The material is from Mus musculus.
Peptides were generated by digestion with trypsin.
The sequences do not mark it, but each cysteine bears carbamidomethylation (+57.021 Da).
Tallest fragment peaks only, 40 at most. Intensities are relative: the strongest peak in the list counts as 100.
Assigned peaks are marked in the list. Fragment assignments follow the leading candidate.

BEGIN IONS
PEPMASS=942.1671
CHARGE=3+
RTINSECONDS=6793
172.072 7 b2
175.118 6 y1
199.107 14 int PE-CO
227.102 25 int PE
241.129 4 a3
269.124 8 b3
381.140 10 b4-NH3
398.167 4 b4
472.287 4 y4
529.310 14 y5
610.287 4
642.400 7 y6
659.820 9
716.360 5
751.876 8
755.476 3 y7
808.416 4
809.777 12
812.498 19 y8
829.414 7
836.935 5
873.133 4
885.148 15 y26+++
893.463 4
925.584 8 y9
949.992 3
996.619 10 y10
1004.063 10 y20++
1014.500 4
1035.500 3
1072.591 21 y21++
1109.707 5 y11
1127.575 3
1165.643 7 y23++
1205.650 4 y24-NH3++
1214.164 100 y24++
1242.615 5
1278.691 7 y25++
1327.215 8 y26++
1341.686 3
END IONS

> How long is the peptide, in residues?
It contains 28 residues.

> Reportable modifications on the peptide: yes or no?
None to report.

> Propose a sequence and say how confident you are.
GNPEPSVHCARPEGGAVLALGLLGPVTR
Assignment confidence: 0.99